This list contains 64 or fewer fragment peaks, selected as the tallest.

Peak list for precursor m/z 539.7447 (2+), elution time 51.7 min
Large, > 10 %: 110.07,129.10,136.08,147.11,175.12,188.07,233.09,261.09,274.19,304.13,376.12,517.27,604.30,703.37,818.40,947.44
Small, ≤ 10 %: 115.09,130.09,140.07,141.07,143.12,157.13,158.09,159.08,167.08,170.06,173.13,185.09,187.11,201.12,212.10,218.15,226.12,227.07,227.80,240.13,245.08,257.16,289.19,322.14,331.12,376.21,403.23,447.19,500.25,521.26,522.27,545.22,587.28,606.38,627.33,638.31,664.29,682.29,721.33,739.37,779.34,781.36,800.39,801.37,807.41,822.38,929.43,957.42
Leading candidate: MEDVSNEVR
Chance of being right: 0.99
Chemical formula: C42H71N13O18S; Monoisotopic mass: 1077.4761 Da; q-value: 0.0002; From protein: Versican core protein (Vcan, E9PYH0)
Peak assignments: y1 175.12; y2 274.19; y3 403.23; y4 517.27; y5 604.30; y6 703.37; y7 818.40; y8 947.44; b2 261.09; b3 376.12; y1-17 158.09; y2-17 257.16; y4-17 500.25; y5-17 587.28; y7-18 800.39; y7-17 801.37; y8-18 929.43; a2 233.09; internal VS 187.11; internal ED-18 227.07; internal ED 245.08; internal SNE 331.12

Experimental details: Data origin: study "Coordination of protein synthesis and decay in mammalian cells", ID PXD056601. The sample material stems from Mus musculus. The enzyme used for digestion was trypsin. Data were collected with HCD fragmentation on Orbitrap Exploris 480.